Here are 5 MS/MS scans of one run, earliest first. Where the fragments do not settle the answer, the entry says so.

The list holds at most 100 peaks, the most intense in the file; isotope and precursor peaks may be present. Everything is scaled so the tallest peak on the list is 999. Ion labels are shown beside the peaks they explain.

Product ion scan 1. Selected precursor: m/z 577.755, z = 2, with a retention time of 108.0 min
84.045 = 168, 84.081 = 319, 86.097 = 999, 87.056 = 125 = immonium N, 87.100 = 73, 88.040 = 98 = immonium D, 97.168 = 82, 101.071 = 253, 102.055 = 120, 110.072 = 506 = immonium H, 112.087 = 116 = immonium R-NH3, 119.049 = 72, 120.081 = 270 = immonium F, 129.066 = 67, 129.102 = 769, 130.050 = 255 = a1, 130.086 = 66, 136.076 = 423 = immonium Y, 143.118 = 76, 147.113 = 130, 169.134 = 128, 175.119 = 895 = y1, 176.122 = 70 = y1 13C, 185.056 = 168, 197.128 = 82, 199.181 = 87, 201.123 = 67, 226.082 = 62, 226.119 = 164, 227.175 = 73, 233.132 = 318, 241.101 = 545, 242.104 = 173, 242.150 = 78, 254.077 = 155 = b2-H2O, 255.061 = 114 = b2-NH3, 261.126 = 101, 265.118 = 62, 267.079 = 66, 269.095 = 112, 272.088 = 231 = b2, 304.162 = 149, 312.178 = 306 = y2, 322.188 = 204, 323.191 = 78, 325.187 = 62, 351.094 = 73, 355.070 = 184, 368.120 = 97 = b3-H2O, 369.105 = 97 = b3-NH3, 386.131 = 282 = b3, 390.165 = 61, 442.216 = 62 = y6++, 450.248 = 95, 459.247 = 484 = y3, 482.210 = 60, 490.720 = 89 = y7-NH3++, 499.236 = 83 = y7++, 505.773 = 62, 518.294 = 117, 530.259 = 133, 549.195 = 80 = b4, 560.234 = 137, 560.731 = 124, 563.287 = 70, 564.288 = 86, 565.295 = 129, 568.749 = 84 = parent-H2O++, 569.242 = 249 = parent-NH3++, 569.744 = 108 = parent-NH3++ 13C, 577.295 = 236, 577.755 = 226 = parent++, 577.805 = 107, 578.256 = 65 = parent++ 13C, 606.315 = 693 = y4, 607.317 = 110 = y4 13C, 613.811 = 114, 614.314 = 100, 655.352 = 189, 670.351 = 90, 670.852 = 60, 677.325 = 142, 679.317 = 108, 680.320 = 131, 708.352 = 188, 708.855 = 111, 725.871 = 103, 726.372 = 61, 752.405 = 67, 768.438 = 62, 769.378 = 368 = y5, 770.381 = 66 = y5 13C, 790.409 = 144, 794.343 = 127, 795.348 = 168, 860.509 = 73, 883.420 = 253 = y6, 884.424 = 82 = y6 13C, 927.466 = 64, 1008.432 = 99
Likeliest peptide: (+42.01)-DNNYFFHR (70%)

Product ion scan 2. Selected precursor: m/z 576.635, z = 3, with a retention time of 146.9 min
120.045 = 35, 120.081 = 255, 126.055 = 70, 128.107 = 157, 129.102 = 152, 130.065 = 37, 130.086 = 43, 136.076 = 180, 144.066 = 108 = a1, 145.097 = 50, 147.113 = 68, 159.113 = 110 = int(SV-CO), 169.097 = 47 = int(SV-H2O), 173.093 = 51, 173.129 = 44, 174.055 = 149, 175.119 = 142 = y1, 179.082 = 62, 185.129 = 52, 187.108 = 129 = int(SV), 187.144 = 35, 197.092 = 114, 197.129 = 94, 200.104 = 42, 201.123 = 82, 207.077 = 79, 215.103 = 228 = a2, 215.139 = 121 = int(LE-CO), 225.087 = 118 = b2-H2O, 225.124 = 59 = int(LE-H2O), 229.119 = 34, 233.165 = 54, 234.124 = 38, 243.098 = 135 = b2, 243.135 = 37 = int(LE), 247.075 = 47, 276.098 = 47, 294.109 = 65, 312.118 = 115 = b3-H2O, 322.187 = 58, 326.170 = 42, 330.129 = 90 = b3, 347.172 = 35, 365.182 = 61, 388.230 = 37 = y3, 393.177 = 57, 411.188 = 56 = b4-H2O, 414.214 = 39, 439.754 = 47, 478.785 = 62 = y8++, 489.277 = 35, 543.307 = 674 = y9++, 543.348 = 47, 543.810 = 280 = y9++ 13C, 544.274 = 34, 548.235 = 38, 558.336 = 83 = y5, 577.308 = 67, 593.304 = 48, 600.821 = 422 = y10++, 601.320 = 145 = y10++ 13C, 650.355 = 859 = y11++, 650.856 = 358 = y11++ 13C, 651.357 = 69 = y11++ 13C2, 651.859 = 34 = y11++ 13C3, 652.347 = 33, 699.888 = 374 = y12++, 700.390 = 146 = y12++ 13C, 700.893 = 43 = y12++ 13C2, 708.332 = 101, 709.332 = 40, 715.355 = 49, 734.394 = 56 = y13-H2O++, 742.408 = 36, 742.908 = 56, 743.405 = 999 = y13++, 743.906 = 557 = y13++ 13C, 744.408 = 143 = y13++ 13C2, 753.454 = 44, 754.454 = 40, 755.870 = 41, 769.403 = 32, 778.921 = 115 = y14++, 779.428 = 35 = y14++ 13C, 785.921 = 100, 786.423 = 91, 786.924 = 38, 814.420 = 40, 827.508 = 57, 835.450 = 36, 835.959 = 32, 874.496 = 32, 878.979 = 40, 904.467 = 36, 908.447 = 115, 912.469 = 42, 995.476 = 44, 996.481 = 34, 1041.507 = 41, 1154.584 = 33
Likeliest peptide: (+42.01)-EASVVDERLEGIVNR (80%)

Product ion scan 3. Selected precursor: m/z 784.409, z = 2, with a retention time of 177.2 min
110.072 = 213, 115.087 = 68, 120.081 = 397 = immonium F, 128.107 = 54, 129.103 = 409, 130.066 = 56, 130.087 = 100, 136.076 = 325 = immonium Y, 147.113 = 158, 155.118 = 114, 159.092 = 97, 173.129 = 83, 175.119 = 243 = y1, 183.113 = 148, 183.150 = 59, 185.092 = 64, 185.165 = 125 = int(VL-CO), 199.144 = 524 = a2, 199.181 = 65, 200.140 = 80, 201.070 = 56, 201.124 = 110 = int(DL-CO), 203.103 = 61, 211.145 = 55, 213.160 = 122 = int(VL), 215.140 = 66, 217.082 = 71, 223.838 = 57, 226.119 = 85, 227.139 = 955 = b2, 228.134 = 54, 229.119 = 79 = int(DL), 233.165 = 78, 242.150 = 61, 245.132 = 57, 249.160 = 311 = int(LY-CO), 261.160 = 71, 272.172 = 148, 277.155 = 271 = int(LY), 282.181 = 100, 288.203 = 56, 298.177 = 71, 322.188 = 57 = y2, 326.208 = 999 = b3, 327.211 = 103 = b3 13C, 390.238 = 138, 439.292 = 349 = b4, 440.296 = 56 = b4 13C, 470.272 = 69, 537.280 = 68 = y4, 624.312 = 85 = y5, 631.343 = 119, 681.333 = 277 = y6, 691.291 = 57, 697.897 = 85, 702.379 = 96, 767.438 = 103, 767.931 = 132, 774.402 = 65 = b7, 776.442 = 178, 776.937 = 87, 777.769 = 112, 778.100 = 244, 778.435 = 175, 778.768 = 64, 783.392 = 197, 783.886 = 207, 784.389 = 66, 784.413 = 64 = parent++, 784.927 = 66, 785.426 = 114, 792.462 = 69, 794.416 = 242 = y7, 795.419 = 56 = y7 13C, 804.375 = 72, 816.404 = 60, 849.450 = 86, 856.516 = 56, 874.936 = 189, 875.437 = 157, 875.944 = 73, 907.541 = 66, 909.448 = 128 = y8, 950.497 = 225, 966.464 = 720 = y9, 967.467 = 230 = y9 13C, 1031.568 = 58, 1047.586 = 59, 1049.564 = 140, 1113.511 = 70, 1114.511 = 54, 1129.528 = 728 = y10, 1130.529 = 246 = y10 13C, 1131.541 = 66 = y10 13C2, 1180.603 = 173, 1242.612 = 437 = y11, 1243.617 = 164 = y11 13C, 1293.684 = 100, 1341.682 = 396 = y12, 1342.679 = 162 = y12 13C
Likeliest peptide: (+26.02)-TVVLYGDLGSSQFR (85%)
Explained intensity: 57%

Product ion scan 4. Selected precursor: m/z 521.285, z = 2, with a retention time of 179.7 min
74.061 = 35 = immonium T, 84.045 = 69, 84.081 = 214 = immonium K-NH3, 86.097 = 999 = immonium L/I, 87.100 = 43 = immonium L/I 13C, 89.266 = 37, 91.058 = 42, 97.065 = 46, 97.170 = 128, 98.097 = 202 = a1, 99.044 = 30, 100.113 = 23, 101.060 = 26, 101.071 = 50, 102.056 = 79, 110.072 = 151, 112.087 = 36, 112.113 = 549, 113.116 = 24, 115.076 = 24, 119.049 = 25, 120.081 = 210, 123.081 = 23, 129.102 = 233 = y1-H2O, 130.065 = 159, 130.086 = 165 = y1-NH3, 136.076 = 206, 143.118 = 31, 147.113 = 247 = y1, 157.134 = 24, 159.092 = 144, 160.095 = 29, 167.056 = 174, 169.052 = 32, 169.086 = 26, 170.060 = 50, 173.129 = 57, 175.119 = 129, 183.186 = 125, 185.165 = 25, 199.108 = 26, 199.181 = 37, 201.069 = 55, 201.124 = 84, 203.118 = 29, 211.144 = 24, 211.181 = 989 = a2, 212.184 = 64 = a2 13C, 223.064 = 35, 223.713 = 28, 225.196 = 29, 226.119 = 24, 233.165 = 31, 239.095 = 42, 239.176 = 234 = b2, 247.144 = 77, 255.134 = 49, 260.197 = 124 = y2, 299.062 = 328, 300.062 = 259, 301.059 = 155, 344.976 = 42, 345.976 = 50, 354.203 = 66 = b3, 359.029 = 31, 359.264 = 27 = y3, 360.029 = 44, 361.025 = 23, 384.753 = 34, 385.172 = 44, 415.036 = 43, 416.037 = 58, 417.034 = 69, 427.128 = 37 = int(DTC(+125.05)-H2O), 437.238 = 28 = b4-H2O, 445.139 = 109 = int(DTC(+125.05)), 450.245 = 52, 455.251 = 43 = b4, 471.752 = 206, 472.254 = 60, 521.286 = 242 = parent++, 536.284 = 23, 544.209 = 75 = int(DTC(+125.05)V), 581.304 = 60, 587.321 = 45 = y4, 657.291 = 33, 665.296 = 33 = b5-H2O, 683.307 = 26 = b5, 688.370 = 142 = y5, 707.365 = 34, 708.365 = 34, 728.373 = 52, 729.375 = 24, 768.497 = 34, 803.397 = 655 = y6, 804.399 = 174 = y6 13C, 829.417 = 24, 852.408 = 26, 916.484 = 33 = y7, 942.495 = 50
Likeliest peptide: (+26.02)-VLDTC(+125.05)VIK (80%)

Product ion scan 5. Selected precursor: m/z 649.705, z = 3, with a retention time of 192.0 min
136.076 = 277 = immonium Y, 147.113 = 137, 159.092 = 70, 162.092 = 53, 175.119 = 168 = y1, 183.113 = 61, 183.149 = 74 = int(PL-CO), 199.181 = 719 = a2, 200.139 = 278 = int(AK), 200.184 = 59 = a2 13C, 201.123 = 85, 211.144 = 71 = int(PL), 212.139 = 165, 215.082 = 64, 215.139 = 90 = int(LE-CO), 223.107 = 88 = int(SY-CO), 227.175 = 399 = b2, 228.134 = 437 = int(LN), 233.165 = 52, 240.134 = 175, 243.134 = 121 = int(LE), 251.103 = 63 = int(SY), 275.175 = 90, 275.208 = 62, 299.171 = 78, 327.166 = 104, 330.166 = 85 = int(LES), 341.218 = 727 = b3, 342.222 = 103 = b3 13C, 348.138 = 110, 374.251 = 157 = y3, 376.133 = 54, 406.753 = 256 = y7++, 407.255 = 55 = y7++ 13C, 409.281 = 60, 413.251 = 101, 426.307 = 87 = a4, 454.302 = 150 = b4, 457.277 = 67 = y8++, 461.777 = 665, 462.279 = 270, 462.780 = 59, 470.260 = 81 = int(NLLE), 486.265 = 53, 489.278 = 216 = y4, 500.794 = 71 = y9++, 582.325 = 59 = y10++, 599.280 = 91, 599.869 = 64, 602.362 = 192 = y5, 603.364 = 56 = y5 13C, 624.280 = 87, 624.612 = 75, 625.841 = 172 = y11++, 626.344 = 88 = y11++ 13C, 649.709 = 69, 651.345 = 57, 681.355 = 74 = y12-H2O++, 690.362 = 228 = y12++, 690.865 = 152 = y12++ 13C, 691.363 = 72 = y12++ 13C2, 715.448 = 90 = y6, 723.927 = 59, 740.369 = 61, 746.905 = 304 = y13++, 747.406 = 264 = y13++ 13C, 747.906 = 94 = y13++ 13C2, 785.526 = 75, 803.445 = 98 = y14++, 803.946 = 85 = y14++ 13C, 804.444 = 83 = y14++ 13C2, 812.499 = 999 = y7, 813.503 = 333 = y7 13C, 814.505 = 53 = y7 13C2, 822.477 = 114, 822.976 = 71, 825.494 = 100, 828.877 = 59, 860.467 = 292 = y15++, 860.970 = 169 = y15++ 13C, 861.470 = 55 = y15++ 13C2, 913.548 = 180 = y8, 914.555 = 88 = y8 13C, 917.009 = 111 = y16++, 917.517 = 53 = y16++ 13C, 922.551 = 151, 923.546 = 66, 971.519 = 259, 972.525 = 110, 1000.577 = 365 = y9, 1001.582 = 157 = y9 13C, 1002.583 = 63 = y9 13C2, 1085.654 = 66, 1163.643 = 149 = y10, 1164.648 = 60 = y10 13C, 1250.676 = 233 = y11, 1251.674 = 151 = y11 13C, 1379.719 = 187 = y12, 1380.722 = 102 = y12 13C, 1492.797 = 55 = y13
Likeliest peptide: ILNLLESYSTPLIDAKR via the M+1 peak (99%)
Elemental formula: C88H148N22O27; Explained intensity: 72%

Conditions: Species of origin: Drosophila melanogaster. Recorded for this sample: strain: S2R+; material: cells; genotype: control knockdown (lacZ dsRNA). Cleavage enzyme: trypsin. Instrument: Q Exactive Plus; fragmentation: HCD.